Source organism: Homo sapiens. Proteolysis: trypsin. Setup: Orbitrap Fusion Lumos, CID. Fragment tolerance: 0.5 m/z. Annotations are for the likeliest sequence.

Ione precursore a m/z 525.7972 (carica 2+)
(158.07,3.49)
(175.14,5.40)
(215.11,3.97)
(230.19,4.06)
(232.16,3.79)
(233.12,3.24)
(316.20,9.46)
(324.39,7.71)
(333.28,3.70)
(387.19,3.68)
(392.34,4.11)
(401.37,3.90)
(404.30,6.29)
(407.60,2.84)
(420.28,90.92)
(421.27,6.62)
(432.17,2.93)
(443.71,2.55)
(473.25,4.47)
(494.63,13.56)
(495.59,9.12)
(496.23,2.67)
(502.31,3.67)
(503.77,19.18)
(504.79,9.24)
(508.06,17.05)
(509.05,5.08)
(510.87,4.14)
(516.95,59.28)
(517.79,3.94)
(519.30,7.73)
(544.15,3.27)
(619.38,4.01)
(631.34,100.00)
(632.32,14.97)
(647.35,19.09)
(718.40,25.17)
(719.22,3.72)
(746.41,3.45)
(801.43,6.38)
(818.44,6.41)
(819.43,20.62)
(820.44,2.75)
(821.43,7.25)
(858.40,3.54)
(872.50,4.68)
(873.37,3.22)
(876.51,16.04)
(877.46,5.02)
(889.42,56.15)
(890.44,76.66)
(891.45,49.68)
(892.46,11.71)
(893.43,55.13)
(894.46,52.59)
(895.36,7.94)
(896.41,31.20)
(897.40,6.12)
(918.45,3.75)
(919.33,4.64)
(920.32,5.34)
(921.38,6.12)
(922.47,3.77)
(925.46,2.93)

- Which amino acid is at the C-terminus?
  That is arginine (R).

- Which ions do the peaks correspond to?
  158.07: y1-NH3; 175.14: y1; 215.11: y2-NH3; 232.16: y2; 316.20: y3-NH3 or y6^2; 333.28: y3; 387.19: y4-NH3; 392.34: a1; 404.30: y4; 420.28: b1; 421.27: b1 13C; 516.95: prec-H2O^2; 519.30: b2; 619.38: a3; 631.34: y6; 632.32: y6 13C; 647.35: b3; 718.40: b4; 719.22: b4 13C; 801.43: b5-H2O; 819.43: b5; 820.44: b5 13C; 858.40: b6-H2O; 876.51: b6; 877.46: b6 13C

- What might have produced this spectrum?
  [+304.2071]-DVQATGR 98%

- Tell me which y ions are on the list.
  y1, y2, y3, y4 and y6.

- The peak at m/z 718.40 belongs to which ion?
  m/z 718.40 is due to b4, that is, the first 4 residues (DVQA), charge 1+.

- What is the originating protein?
  Zinc finger CCCH-type antiviral protein 1 (ZC3HAV1, Q7Z2W4), residues 471 to 477.

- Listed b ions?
  b1, b2, b3, b4, b5 and b6.